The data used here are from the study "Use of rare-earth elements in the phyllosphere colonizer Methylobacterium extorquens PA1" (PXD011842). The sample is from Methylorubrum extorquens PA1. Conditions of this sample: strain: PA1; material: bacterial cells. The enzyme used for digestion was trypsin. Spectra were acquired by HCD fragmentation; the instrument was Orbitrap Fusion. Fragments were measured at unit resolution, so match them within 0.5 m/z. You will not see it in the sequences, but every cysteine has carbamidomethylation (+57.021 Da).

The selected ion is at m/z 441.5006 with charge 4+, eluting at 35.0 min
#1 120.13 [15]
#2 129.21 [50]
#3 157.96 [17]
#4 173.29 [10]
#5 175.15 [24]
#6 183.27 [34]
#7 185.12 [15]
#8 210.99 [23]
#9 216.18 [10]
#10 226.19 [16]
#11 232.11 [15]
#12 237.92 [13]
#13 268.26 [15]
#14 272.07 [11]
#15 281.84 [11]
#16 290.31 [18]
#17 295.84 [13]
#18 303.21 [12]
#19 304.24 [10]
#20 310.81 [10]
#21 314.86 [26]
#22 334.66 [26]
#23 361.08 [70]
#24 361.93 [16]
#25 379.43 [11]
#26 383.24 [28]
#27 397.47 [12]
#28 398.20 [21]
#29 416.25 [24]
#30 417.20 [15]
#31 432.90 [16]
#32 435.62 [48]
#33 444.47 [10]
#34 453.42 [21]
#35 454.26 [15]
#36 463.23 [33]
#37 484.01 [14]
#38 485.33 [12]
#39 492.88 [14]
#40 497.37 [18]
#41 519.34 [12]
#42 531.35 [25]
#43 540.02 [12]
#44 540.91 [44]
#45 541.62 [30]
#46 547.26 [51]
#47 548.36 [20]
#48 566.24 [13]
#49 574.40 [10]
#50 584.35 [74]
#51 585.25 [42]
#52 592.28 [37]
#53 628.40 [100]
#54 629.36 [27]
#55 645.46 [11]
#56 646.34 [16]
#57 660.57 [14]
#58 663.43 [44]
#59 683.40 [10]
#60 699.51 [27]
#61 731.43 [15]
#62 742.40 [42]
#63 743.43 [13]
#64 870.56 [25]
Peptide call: KTDAPAVPLKNPGLADR, 99%
Mods: none; Calculated mass: 1761.9737 Da; Explained intensity: 42%; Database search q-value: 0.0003; Measured neutral mass: 1761.973 Da
Fragment annotation: [(175.15, "y1"), (290.31, "y2"), (237.92, "y4++"), (531.35, "y5"), (628.40, "y6"), (314.86, "y6++"), (742.40, "y7"), (870.56, "y8"), (435.62, "y8++"), (540.91, "y10++"), (173.29, "b3++"), (416.25, "b4"), (584.35, "b6"), (683.40, "b7"), (645.46, "b13++"), (398.20, "b4-H2O"), (485.33, "a5"), (361.08, "y3 or y10+++"), (629.36, "y6 13C"), (743.43, "y7 13C")]